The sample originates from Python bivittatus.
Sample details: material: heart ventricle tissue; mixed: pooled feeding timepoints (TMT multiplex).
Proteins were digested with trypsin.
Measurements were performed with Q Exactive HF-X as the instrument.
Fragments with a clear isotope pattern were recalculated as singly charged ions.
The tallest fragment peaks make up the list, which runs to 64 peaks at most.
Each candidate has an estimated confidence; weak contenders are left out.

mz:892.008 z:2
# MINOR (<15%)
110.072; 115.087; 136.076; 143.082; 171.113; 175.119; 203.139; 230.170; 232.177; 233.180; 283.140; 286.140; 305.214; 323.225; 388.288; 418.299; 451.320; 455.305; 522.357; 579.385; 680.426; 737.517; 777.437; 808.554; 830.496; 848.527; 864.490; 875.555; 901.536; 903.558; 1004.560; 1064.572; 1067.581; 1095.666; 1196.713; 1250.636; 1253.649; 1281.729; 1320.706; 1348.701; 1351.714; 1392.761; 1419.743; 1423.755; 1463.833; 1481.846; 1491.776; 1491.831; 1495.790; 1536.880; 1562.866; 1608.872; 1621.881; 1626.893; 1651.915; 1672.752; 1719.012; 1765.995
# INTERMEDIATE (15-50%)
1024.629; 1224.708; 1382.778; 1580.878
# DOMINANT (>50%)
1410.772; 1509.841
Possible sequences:
* (tmtpro)-K(tmtpro)ATDAEGEVAAL	very strong, 99%
Calculated mass: 1782.0020 Da | Matched intensity: 75% | Bonds covered: 10 of 11 | Species: Python bivittatus | Observed mass: 1782.001 Da | Termini: one end was not made by the enzyme | Stretches of unproven order: T3-D4
Interpreted peaks: 115.087: AA-CO internal, 143.082: AA internal, 171.113: VA internal, 203.139: y2+, 286.140: GEV internal, 305.214: intact tag, 737.517: b1+, 808.554: b2+, 1024.629: b4+, 1095.666: b5+, 1196.713: a6+, 1224.708: b6+, 1281.729: b7+, 1382.778: a8+, 1392.761: b8-H2O+, 1410.772: b8+, 1481.846: a9+, 1491.831: b9-H2O+, 1509.841: b9+, 1562.866: b10-H2O+, 1580.878: b10+, 1651.915: b11+